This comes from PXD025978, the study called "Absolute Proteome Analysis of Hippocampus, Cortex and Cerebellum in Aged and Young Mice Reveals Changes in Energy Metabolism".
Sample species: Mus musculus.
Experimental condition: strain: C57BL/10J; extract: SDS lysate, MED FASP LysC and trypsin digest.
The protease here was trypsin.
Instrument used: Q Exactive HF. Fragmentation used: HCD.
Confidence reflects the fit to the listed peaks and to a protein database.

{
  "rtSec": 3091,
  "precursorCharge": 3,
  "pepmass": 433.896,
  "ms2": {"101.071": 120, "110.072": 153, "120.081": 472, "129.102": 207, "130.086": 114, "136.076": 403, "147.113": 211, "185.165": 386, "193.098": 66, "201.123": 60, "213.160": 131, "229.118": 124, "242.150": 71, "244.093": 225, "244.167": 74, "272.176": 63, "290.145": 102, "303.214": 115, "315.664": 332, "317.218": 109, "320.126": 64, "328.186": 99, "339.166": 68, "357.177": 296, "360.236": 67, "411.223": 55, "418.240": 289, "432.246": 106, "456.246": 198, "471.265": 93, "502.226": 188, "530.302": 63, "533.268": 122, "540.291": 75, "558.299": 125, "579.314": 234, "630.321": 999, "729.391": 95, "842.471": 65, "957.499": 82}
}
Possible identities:
  SRVQSYFDGIK (almost certain, 99%)
Mods: none | Chemical formula: C58H90N16O18 | Source protein: Presenilin-associated rhomboid-like protein, mitochondrial (Parl, Q5XJY4) | Position in protein: 124-134 | Order not fixed by the main ion series: S1-Q4, G9-I10
Peaks accounted for: y1 147.113; y3 317.218; y4 432.246; y5 579.314; b4 471.265; b5 558.299; y1-H2O 129.102; y1-NH3 130.086; b5-H2O 540.291; a5 530.302; internal-FDG 320.126; imm(Q) 101.071; imm(F) 120.081; imm(Y) 136.076
Likely interfering peptide: VLQDLVPDDRK, charge 3, m/z 433.24; its peaks: b2 213.160; y2 303.214; y3 418.240; b4 456.246; y4 533.268; y5 630.321; y6 729.391; y7 842.471; y8 957.499